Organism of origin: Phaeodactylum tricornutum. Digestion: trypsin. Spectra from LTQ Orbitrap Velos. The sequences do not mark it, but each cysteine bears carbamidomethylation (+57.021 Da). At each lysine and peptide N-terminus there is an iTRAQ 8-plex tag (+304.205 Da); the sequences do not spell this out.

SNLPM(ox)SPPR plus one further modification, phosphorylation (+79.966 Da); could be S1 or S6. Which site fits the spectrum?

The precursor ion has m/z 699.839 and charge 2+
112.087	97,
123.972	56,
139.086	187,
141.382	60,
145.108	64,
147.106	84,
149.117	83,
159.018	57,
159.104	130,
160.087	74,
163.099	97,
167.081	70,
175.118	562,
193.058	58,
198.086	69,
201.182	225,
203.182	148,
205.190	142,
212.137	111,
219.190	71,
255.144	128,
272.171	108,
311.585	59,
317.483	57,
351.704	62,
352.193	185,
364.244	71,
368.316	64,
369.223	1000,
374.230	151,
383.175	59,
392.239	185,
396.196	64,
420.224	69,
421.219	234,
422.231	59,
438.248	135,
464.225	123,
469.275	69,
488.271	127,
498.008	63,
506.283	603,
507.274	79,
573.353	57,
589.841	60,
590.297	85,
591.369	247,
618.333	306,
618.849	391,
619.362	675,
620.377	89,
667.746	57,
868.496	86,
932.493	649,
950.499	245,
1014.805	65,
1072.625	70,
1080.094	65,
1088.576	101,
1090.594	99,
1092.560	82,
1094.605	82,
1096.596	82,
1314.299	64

It sits on S6: SNLPM(ox)S(ph)PPR. Modification at S6 explains b1 at 392.239, b2 at 506.283 and b3 at 619.362; modification at S1 does not.

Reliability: confident
Fragment annotation: 112.09 Imm-R-NH3; 175.12 y1; 255.14 y2-NH3; 272.17 y2; 352.19 y3-NH3; 364.24 a1; 369.22 y3; 392.24 b1; 438.25 y4-H3PO4; 488.27 b2-H2O; 506.28 b2; 591.37 a3; 619.36 b3; 932.49 b6-H3PO4